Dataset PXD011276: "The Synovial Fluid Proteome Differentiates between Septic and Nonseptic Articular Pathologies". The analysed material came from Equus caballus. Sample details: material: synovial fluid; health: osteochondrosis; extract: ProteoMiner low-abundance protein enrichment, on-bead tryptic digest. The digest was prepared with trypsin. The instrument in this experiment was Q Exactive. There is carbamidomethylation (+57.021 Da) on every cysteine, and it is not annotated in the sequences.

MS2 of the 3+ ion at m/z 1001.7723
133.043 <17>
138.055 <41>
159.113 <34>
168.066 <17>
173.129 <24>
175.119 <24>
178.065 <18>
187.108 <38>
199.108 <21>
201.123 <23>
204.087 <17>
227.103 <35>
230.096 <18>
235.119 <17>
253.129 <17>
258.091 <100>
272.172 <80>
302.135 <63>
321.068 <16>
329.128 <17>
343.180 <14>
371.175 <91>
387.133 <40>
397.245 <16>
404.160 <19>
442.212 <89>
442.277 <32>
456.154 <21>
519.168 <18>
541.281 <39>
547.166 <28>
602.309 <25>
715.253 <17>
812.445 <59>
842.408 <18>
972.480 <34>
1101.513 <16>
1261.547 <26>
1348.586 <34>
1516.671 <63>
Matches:
- SVDVPCIAVPECCPASCECPLCGLPR 99%
Calculated mass: 3002.2887 Da | Precursor mass error: +2.1 ppm | Matched intensity: 80%
Assigned peaks: 133.043 (imm(C(cam))) | 159.113 (a2) | 175.119 (y1) | 187.108 (b2) | 199.108 (int PE-CO) | 227.103 (int PE) | 230.096 (int PC-CO) | 258.091 (int PC) | 272.172 (y2) | 302.135 (b3) | 321.068 (int CC) | 329.128 (int CPA) | 371.175 (int PCI) | 387.133 (int PEC) | 442.212 (int PCIA) | 442.277 (y4) | 541.281 (int PCIAV) | 547.166 (int PECC) | 602.309 (y5) | 715.253 (int PECCPA) | 812.445 (y7) | 842.408 (b8) | 972.480 (y8) | 1101.513 (y9) | 1261.547 (y10) | 1348.586 (y11) | 1516.671 (y13)